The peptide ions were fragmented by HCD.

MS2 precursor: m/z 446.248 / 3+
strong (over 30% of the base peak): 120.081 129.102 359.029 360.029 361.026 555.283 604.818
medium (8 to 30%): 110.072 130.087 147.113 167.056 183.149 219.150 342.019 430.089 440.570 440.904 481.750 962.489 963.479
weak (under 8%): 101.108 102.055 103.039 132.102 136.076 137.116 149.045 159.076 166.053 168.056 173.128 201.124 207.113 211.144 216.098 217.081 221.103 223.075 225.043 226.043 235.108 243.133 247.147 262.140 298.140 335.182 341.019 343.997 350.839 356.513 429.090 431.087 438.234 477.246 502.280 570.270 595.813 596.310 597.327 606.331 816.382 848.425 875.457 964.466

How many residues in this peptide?
A total of 11 residues.

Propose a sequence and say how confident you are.
KVFSSERLQDK
How sure: very high, 99%

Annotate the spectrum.
129.102 [y(1)-H2O], 555.283 [y(9)++], 604.818 [y(10)++], 120.081 [immonium F], 440.904 [precursor-NH3+++ isotope], 440.570 [precursor-NH3+++], 147.113 [y(1)], 962.489 [y(8)], 481.750 [y(8)++], 130.087 [y(1)-NH3], 262.140 [y(2)], 875.457 [y(7)], 211.144 [b(2)-NH3], 596.310 [y(10)-NH3++], 595.813 [b(10)++], 438.234 [y(7)++], 101.108 [a(1)], 102.055 [immonium E]

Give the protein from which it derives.
C-type mannose receptor 2 (MRC2, Q9UBG0), residues 684 to 694.

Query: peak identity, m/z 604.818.
You are looking at y(10)++ at m/z 604.818, which corresponds to the last 10 residues (VFSSERLQDK), charge 2+.

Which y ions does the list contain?
y1, y2, y7, y8, y9 and y10.

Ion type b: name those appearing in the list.
b10.